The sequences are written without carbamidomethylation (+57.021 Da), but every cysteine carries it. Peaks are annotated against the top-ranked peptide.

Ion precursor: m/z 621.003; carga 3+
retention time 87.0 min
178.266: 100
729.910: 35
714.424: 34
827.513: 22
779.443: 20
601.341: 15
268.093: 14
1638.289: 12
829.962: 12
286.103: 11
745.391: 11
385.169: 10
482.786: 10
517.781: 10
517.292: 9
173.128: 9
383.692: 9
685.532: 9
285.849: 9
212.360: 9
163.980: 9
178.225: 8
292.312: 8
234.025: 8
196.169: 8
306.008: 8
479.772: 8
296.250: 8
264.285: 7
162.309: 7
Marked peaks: 601.341 y6, 714.424 y7 +L, 827.513 y8 +I, 482.786 y9²⁺ +H, 729.910 y13²⁺, 779.443 y14²⁺ +V, 829.962 y15²⁺ +T, 286.103 b3-H2O, 385.169 b4-H2O
Ranked matches:
- DSTVLSFFHILNGAALR 0.90
Mods: none
Calculated mass: 1859.9894 Da
Intensity explained: 38%
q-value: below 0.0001
Protein match: Leucine-rich PPR motif-containing protein, mitochondrial (LRPPRC, A0A096N260)
Observed mass: 1859.987 Da
Stretches of unproven order: D1-S2, L5-F8, N12-R17

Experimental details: Experimental condition: organism: Papio (baboon). Protease used: trypsin. Acquisition: HCD on Orbitrap Fusion Lumos.